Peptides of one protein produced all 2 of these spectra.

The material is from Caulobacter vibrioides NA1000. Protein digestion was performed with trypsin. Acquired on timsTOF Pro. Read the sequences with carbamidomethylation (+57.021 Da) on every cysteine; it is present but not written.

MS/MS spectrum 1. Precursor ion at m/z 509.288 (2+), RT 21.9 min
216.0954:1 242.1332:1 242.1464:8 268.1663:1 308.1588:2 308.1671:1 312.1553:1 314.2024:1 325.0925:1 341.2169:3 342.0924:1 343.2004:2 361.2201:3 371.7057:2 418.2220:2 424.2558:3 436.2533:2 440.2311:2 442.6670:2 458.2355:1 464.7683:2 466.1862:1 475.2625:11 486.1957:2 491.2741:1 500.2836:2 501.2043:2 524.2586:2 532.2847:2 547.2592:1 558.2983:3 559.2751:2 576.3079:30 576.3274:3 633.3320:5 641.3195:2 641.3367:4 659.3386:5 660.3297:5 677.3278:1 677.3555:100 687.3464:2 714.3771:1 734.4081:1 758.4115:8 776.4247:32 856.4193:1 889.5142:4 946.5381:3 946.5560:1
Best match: AGLVTTNSVR (prob. 99%)
Fragment assignments:
216.0954 1 int TN
242.1332 1 n/a
242.1464 8 b3
268.1663 1 n/a
308.1588 2 n/a
308.1671 1 n/a
312.1553 1 n/a
314.2024 1 n/a
325.0925 1 n/a
341.2169 3 b4
342.0924 1 n/a
343.2004 2 n/a
361.2201 3 y3
371.7057 2 n/a
418.2220 2 n/a
424.2558 3 b5-H2O
436.2533 2 y8-H2O^2+
440.2311 2 n/a
442.6670 2 n/a
458.2355 1 y4-NH3
464.7683 2 y9-H2O^2+
466.1862 1 n/a
475.2625 11 y4
486.1957 2 n/a
491.2741 1 n/a
500.2836 2 precursor-H2O^2+
501.2043 2 n/a
524.2586 2 n/a
532.2847 2 n/a
547.2592 1 n/a
558.2983 3 y5-H2O
559.2751 2 y5-NH3
576.3079 30 y5
576.3274 3 n/a
633.3320 5 n/a
641.3195 2 n/a
641.3367 4 n/a
659.3386 5 y6-H2O
660.3297 5 y6-NH3
677.3278 1 n/a
677.3555 100 y6
687.3464 2 n/a
714.3771 1 n/a
734.4081 1 n/a
758.4115 8 y7-H2O
776.4247 32 y7
856.4193 1 n/a
889.5142 4 y8
946.5381 3 y9
946.5560 1 n/a

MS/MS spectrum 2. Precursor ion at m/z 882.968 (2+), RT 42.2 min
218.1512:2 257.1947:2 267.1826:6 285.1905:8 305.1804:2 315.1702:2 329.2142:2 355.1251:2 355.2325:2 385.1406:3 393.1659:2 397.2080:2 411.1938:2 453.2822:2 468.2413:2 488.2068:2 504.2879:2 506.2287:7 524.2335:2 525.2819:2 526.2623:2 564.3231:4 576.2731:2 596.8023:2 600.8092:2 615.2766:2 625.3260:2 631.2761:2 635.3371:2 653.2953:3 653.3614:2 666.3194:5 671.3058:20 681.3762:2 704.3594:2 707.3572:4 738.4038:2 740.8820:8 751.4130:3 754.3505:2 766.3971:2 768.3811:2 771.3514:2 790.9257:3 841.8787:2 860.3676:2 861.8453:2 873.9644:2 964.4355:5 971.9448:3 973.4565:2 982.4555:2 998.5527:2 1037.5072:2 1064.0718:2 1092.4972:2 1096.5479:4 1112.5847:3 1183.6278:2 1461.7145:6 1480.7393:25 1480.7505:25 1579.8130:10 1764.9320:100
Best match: GKVPAEADFVAYWIAK (prob. 99%)
Fragment assignments:
218.1512 2 y2
257.1947 2 a3
267.1826 6 b3-H2O
285.1905 8 b3
305.1804 2 n/a
315.1702 2 n/a
329.2142 2 n/a
355.1251 2 n/a
355.2325 2 n/a
385.1406 3 n/a
393.1659 2 n/a
397.2080 2 int VPAE
411.1938 2 n/a
453.2822 2 b5
468.2413 2 n/a
488.2068 2 n/a
504.2879 2 n/a
506.2287 7 n/a
524.2335 2 n/a
525.2819 2 n/a
526.2623 2 n/a
564.3231 4 b6-H2O
576.2731 2 n/a
596.8023 2 n/a
600.8092 2 n/a
615.2766 2 n/a
625.3260 2 n/a
631.2761 2 int PAEADF
635.3371 2 n/a
653.2953 3 n/a
653.3614 2 b7
666.3194 5 n/a
671.3058 20 n/a
681.3762 2 n/a
704.3594 2 n/a
707.3572 4 n/a
738.4038 2 n/a
740.8820 8 y13^2+
751.4130 3 y6
754.3505 2 n/a
766.3971 2 n/a
768.3811 2 b8
771.3514 2 n/a
790.9257 3 n/a
841.8787 2 n/a
860.3676 2 n/a
861.8453 2 n/a
873.9644 2 precursor-H2O^2+
964.4355 5 n/a
971.9448 3 n/a
973.4565 2 n/a
982.4555 2 n/a
998.5527 2 n/a
1037.5072 2 n/a
1064.0718 2 n/a
1092.4972 2 n/a
1096.5479 4 n/a
1112.5847 3 y9
1183.6278 2 y10
1461.7145 6 n/a
1480.7393 25 n/a
1480.7505 25 y13
1579.8130 10 y14
1764.9320 100 precursor

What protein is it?
site-specific DNA-methyltransferase (adenine-specific) (CCNA_00869, A0A0H3C6H9).

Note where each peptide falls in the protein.
GKVPAEADFVAYWIAK (551-566), AGLVTTNSVR (579-588).

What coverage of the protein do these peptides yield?
Coverage 3% (26/985 residues).